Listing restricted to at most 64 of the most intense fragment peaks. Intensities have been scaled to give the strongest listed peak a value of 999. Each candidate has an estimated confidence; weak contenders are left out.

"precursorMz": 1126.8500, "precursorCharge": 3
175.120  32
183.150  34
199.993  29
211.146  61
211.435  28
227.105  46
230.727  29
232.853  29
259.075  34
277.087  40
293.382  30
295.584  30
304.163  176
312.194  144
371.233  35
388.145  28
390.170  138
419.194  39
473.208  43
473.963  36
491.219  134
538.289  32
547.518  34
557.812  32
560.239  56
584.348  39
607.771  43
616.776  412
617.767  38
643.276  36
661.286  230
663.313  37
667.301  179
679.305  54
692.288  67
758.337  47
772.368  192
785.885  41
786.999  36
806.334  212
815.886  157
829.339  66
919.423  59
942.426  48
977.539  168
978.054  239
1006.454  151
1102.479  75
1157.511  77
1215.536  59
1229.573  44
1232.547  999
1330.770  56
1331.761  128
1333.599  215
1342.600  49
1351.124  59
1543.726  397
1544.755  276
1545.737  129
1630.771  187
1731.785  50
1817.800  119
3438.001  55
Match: M[Oxidation]ELTSTPSQESAGGDLQSPLTPESINGTDDER, 0.90
PTMs: oxidation on M1; Chemical formula: C136H220N38O60S; Intensity explained: 71%; Bonds covered: 15 of 31; Source protein: Homer protein homolog 1 (HOMER1, Q86YM7); Observed mass: 3377.528 Da; Order taken from the database: M1-E2, S5-T6, P7-Q17, P19-L20, P22-E23, G27-D29
Assignments:
175.120  y1
183.150  PL-CO internal
211.146  PL internal
227.105  PE internal
259.075  b2-H2O
277.087  b2
304.163  y2
312.194  PLT internal
390.170  b3
419.194  y3
473.208  b4-H2O
491.219  b4
538.289  PLTPE internal
560.239  b5-H2O
607.771  y11-H2O²⁺
616.776  y11²⁺
661.286  b6-H2O
667.301  y12²⁺
679.305  b6
692.288  y6
758.337  b7-H2O
772.368  y14²⁺
806.334  y7
815.886  y15²⁺
919.423  y8
1006.454  y9
1102.479  b10-H2O
1215.536  y11-NH3
1232.547  y11
1333.599  y12
1543.726  y14
1630.771  y15
1817.800  b18-H2O

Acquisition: Sample species: Homo sapiens. The protease used was trypsin. For these spectra the fragmentation method was HCD.